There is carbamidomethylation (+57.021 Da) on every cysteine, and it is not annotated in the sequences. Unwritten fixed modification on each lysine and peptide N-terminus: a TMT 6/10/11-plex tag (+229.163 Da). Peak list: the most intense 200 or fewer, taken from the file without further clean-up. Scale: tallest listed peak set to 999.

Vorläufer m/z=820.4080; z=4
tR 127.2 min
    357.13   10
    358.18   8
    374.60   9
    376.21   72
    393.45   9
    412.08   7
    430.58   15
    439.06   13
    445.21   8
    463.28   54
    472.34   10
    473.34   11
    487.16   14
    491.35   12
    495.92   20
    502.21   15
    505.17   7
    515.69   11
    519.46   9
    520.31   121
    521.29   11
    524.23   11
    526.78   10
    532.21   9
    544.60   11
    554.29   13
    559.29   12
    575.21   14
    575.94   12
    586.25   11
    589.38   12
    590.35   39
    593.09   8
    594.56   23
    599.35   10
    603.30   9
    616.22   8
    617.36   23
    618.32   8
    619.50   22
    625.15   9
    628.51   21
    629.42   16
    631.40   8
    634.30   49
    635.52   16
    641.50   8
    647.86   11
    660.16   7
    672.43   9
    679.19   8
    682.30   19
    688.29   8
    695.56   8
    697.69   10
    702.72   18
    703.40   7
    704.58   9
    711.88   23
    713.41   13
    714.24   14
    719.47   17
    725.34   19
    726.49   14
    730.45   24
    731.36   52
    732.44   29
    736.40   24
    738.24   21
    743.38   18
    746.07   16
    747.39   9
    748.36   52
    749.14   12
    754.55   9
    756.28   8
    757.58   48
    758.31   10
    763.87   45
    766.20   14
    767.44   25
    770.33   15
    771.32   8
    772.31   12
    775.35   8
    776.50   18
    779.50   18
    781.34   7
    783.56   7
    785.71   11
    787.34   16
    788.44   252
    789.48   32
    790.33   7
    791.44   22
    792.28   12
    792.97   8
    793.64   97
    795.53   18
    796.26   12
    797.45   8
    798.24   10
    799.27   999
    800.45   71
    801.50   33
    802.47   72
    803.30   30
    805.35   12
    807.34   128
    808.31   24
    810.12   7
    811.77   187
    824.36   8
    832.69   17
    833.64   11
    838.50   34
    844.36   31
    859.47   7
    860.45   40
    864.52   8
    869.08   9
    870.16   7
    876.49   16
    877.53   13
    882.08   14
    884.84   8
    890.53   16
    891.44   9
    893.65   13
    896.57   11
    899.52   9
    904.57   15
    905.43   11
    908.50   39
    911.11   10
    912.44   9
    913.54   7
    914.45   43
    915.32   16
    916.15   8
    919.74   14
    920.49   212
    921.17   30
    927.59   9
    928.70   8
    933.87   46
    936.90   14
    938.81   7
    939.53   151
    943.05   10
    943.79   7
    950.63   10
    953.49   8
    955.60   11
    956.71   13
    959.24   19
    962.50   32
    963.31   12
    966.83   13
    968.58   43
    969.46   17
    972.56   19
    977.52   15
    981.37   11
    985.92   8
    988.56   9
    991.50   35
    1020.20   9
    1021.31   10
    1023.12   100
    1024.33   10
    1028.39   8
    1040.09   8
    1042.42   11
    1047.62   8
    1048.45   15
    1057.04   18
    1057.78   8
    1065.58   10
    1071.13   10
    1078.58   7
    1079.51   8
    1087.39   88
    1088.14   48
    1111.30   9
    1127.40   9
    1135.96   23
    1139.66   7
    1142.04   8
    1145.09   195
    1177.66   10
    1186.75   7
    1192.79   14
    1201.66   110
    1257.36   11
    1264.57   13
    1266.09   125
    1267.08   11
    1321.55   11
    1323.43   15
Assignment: LESPSFTGTGDTEIAHATEDLENNGSK
Estimated confidence: almost certain
Mods: only the fixed ones
Calculated mass: 3277.5992 Da
Error: +1.1 ppm
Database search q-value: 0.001
Source protein: RNA cytosine C(5)-methyltransferase NSUN2 (NSUN2, Q08J23)
Location: 471-497
Protein's organism: Homo sapiens
Neutral mass: 3277.603 Da
Ions assigned: y1 = 376.21, y2 = 463.28, y3 = 520.31, y4 = 634.30, y5 = 748.36, y7++ = 495.92, b7 = 991.50, b18++ = 1023.12, b19++ = 1087.39, b21++ = 1201.66, b22++ = 1266.09, y4-NH3 = 617.36, y5-H2O = 730.45, y5-NH3 = 731.36, b13-H2O++ = 767.44, y13-H2O++ or y13-NH3++ = 799.27, y3 isotope = 521.29, y4-NH3 isotope = 618.32, y5-NH3 isotope = 732.44

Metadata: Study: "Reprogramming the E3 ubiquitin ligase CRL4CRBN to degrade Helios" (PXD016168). The specimen is from Homo sapiens. Recorded for this sample: run type: fraction series; strain: Jurkat; material: cells; health: T-cell acute lymphoblastic leukemia cell line; time: 4 hours; tmt channels: vehicle (DMSO) x3, ALV1 1 µM, ALV2 1 µM; fraction: 1. Proteolysis: trypsin. The mass spectrometer used was Orbitrap Fusion Lumos, with CID as the fragmentation method. Fragment masses are of low resolution, good to about 0.5 m/z.